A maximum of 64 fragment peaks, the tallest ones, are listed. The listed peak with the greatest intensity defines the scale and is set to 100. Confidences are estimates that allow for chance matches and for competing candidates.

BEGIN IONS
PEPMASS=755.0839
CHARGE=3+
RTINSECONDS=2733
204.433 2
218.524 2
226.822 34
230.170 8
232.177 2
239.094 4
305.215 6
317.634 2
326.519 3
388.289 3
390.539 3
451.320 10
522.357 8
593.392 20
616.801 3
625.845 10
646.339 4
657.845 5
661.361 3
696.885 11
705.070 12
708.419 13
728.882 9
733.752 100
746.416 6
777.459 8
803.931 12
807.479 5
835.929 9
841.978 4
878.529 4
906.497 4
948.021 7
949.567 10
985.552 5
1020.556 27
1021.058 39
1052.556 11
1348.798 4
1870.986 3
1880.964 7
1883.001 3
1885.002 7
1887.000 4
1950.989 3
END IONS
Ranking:
- [+304.2071]-M[+15.9949]EEGK[+304.2071]DAAVDAAK[+304.2071] (high)
PTMs: a TMTpro tag on the N-terminus, oxidation on M1, a TMTpro tag on K5 and a TMTpro tag on K13 | Chemical formula: C78[13C]21H166N18[15N]6O32S | Mass error: -2.1 ppm | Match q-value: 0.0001 | Neutral mass: 2262.230 Da
Fragment ions: 451.320 -> y_1 | 522.357 -> y_2 | 593.392 -> y_3 | 708.419 -> y_4 | 807.479 -> y_5 | 878.529 -> y_6 | 949.567 -> y_7 | 777.459 -> y_10++ | 841.978 -> y_11++ | 906.497 -> y_12++ | 657.845 -> b_6++ | 728.882 -> b_8++ | 835.929 -> b_10++ | 646.339 -> b_3-CH4SO | 733.752 -> p-CH4SO+++ | 305.215 -> cleaved tag

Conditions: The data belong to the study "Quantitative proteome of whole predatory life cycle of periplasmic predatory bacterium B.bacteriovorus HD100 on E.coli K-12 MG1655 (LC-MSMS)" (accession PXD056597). The sample material stems from Bdellovibrio bacteriovorus HD100. Experimental condition: strain: HD100 and K-12 MG1655; material: cell pellet; genotype: wild type; medium: Ca/HEPES buffer. Proteolysis: trypsin. The mass spectrometer was Orbitrap Fusion Lumos.